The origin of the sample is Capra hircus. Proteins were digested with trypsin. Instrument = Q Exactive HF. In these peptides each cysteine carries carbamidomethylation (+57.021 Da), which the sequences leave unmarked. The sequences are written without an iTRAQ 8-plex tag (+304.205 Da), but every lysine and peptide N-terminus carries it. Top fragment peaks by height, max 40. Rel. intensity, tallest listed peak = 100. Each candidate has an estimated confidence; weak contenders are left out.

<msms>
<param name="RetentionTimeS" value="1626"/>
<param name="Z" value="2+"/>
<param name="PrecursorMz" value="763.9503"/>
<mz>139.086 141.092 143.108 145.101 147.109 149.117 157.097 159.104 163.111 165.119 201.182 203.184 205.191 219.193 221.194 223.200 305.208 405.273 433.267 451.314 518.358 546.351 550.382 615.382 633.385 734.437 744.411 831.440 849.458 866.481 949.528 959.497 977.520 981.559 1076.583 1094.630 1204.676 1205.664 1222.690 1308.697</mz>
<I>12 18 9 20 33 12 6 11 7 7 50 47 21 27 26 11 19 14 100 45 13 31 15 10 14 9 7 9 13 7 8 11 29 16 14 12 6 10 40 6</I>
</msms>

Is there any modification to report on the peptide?
None.

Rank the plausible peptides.
QLSESQVK
Match probability: 99%
Runners-up: none found

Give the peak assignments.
[(451.314, "y1"), (550.382, "y2"), (981.559, "y6"), (1094.630, "y7"), (433.267, "b1"), (546.351, "b2"), (633.385, "b3"), (849.458, "b5"), (977.520, "b6"), (1076.583, "b7"), (615.382, "b3-H2O"), (744.411, "b4-H2O"), (831.440, "b5-H2O"), (959.497, "b6-H2O"), (405.273, "a1"), (518.358, "a2")]

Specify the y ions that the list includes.
y1, y2, y6 and y7.

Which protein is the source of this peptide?
Serine/threonine-protein phosphatase (A0A8C2P9U9), residues 21 to 28 (other genes whose proteins hold it: 2).